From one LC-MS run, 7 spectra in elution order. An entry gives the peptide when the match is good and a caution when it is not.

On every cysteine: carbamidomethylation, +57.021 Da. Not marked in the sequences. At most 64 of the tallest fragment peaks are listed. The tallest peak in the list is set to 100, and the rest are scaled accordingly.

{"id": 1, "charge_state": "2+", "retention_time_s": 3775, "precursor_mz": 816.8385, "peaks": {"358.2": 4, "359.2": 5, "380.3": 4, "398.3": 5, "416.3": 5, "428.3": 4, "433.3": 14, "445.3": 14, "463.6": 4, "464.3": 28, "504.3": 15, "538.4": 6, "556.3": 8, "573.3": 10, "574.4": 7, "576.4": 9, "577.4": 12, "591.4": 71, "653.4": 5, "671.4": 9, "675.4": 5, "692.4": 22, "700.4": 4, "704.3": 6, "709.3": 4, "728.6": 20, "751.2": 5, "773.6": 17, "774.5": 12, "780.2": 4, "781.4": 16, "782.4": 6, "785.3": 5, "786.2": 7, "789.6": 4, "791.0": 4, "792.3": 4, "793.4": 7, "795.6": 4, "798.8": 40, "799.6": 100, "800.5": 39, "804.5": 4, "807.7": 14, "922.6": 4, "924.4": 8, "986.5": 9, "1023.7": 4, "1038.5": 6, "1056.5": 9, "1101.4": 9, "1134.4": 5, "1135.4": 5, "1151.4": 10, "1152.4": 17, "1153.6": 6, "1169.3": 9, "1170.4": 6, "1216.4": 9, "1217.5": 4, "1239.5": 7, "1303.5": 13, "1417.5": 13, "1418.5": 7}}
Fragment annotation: {"y3-H2O": 359.2, "y4": 464.3, "a5": 504.3, "y5": 577.4, "y6-NH3": 675.4, "y6": 692.4, "b7-H2O": 792.3, "p-H2O++": 807.7, "b8-NH3": 924.4, "y8": 986.5, "b9-H2O": 1038.5, "b9": 1056.5, "y9": 1101.4, "b10-H2O": 1151.4, "b10-NH3": 1152.4, "b10-NH3 isotope": 1153.6, "b10": 1169.3, "b10 isotope": 1170.4, "y10": 1216.4, "y10 isotope": 1217.5, "b11-NH3": 1239.5, "y11": 1303.5, "y12": 1417.5, "y12 isotope": 1418.5}
Rank 1: NTNSDDYMDISETK
Reliability: near certain
Explained intensity: 33% | Neutral mass: 1631.662 Da

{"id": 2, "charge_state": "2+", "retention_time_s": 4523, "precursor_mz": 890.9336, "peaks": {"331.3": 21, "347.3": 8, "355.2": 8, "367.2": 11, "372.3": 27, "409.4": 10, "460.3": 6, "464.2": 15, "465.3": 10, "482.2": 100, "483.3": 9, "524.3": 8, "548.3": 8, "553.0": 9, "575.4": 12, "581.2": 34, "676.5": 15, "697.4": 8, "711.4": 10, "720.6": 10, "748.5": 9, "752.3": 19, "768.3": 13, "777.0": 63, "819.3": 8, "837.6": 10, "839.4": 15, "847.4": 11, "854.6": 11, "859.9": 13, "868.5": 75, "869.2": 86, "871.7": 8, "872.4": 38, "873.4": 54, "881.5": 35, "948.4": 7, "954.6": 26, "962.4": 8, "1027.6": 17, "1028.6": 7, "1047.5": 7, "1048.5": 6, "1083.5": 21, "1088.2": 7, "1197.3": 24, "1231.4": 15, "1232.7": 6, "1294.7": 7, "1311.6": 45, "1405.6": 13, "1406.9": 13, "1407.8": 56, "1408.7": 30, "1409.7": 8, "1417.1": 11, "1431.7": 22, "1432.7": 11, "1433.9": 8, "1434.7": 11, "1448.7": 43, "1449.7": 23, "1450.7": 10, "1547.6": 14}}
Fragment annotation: {"y3": 347.3, "y4": 460.3, "y5": 575.4, "y6": 676.5, "y12++": 720.6, "y13++": 777.0, "y7": 839.4, "p-H2O++": 881.5, "y8": 954.6, "y9": 1083.5, "y11-NH3": 1294.7, "y11": 1311.6, "b12": 1434.7, "b13": 1547.6}
Rank 1: VELQNNEDYTDIISK
Reliability: near certain
Explained intensity: 23% | Neutral mass: 1779.853 Da

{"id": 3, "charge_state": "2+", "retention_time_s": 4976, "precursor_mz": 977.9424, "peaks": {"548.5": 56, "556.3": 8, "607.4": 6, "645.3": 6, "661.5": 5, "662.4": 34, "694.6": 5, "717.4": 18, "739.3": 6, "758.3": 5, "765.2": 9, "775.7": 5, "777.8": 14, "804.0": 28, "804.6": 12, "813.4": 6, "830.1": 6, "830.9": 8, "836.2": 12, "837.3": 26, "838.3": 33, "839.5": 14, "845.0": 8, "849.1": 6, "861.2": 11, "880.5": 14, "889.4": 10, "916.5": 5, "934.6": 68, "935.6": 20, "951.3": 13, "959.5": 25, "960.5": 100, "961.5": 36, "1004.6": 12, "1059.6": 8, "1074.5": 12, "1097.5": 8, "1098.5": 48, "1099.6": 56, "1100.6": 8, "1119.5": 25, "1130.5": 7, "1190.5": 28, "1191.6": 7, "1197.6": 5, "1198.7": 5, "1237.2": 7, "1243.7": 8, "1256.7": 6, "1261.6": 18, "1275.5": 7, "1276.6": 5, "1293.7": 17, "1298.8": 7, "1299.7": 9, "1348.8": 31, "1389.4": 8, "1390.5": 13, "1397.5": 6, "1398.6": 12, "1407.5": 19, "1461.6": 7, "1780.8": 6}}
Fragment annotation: {"y4": 548.5, "b6": 607.4, "y5-NH3": 645.3, "y5": 662.4, "y6-NH3": 758.3, "b8": 765.2, "b9": 836.2, "y16++": 861.2, "y7": 889.4, "b10": 951.3, "y8": 1004.6, "y9": 1119.5, "y10": 1190.5, "y10 isotope": 1191.6, "y11-H2O": 1243.7, "y11": 1261.6, "b13-H2O": 1275.5, "b13": 1293.7, "y12": 1348.8, "b14-NH3": 1390.5, "b14": 1407.5, "y13": 1461.6, "b17": 1780.8}
Rank 1: AYSGDISAADDNLNPFER
Reliability: near certain
Explained intensity: 34% | Neutral mass: 1953.870 Da

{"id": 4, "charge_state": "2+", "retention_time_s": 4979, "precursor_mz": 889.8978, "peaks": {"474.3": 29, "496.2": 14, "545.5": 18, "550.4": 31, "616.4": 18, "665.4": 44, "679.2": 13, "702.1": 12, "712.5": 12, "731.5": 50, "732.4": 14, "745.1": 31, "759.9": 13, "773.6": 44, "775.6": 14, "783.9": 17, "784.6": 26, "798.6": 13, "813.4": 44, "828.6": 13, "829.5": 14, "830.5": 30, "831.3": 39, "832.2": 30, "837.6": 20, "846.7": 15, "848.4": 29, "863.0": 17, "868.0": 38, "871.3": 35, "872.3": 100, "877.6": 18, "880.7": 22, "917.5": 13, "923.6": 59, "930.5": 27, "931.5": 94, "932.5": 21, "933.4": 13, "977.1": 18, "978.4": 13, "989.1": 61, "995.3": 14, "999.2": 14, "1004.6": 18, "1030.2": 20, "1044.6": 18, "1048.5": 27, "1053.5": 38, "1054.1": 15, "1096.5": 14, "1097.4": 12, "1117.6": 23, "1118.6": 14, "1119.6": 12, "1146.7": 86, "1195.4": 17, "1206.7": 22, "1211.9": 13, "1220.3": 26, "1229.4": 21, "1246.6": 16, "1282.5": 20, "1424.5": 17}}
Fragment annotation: {"y4": 474.3, "y5": 545.5, "y6": 616.4, "y7": 731.5, "y7 isotope": 732.4, "b6": 775.6, "y8": 830.5, "y9": 917.5, "y10": 1004.6, "b9": 1048.5, "y12": 1206.7}
Rank 1: FDFYDSSSVDAAGIER
Reliability: near certain
Explained intensity: 15% | Neutral mass: 1777.781 Da

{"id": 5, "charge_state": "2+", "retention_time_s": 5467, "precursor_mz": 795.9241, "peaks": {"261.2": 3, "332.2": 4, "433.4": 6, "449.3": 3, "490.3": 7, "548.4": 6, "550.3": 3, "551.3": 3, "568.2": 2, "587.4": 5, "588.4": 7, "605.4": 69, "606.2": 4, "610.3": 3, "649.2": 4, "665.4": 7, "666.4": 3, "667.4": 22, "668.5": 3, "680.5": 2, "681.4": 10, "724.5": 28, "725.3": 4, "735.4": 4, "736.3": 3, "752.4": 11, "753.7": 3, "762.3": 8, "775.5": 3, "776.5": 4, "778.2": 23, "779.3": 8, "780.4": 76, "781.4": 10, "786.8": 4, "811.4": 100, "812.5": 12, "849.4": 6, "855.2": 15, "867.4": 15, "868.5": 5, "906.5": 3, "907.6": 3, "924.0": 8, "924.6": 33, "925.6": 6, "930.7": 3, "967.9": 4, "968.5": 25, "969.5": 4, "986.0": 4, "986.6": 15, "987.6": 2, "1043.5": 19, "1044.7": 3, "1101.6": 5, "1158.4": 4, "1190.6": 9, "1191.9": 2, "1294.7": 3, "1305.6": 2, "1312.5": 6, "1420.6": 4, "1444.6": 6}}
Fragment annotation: no ion series assigned
Rank 1: unknown
Neutral mass: 1589.834 Da

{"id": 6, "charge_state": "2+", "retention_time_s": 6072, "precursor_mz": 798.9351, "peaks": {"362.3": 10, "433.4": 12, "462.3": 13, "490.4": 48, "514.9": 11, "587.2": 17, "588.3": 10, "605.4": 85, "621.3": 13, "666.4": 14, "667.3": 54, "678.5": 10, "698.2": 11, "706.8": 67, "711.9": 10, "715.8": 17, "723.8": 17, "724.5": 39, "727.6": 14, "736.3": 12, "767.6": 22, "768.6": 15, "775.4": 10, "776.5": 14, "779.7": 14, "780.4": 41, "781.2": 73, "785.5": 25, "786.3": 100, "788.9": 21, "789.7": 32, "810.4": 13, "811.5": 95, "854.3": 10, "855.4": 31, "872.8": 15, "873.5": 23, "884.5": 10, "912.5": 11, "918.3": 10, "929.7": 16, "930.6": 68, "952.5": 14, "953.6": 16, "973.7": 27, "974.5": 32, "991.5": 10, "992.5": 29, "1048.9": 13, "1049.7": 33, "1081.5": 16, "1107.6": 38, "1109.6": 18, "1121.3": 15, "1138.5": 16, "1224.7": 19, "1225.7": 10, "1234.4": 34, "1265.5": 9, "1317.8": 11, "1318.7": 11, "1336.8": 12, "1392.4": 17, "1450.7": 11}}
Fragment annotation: no ion series assigned
Rank 1: unassigned
Neutral mass: 1595.856 Da

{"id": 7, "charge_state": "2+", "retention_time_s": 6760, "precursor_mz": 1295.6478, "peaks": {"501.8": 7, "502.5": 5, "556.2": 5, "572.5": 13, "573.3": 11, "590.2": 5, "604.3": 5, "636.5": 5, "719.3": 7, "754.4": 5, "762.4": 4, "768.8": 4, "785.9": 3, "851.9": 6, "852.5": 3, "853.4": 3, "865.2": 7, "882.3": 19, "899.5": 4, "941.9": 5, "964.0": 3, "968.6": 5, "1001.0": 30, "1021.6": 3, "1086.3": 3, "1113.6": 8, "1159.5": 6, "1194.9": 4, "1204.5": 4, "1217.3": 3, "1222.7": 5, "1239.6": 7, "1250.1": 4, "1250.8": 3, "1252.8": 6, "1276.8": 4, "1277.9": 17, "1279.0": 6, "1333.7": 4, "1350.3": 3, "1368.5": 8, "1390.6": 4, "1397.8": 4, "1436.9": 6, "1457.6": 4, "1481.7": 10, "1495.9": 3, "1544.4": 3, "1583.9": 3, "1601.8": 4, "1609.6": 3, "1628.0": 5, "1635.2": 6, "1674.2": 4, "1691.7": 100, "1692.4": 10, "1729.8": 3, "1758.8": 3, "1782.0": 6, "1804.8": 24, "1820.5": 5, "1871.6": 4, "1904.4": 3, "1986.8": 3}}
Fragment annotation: {"b5-H2O": 572.5, "b5": 590.2, "y5": 604.3, "y6": 719.3, "b8-NH3": 882.3, "b8": 899.5, "a9": 968.6, "y17++": 1001.0, "b11-H2O": 1204.5, "b11": 1222.7, "y10": 1239.6, "b12-H2O": 1333.7, "y11": 1368.5, "y12": 1481.7, "y14": 1691.7, "b15": 1758.8, "y15": 1804.8, "b17": 1986.8}
Rank 1: QENFAPVLPIIEYEDLDETINK
Reliability: very likely
Explained intensity: 53% | Neutral mass: 2589.281 Da

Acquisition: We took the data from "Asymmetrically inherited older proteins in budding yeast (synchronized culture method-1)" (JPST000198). The sample material stems from Saccharomyces cerevisiae. The study looks for older proteins that are asymmetrically kept by budding yeast mother cells during division. Cells were synchronized in G1 with alpha-factor mating pheromone, then grown through one cycle while newly made proteins were labelled with a stable isotope amino acid. Mother and daughter cells were then separated and analysed in three datasets, each split into fractions. Recorded for this sample: material: mother cells; treatment: alpha-factor synchronization; time: one cell cycle after G1 release; fraction: fraction 1. The proteins underwent trypsin digestion. Measurements were performed with LTQ Orbitrap as the instrument. Fragment m/z values are accurate only to about 0.5.